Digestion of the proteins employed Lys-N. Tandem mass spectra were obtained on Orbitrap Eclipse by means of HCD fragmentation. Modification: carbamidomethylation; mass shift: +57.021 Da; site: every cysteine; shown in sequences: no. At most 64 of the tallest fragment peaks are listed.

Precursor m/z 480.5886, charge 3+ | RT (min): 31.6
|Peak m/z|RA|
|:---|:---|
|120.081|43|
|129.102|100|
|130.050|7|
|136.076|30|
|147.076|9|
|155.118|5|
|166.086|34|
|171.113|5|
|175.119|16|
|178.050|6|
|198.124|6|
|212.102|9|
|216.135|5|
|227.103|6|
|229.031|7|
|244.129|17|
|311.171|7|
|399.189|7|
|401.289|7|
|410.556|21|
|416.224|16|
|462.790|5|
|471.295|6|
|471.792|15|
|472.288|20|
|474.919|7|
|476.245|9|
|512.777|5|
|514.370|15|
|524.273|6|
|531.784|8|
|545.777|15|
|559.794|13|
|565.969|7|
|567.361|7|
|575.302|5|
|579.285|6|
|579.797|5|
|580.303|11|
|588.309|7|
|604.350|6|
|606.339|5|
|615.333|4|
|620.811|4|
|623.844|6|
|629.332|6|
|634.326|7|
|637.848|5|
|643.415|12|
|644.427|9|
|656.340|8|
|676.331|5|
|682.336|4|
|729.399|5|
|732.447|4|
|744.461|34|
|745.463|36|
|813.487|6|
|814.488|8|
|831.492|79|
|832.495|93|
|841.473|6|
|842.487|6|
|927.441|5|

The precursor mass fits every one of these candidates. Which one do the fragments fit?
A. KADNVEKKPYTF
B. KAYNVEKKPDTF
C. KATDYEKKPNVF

C
b and y ions that find a matching peak: 4 for A, 4 for B and 10 for C.

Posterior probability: 0.99
Peak labels: 166.086 [y1], 476.245 [y4], 604.350 [y5], 732.447 [y6], 512.777 [y8^2], 620.811 [y10^2], 656.340 [y11^2], 416.224 [b4], 579.285 [b5], 588.309 [b10^2], 637.848 [b11^2], 399.189 [b4-NH3], 579.797 [b10-NH3^2], 629.332 [b11-NH3^2], 474.919 [prec-NH3^3], 311.171 [PNV internal], 120.081 [imm. F], 136.076 [imm. Y]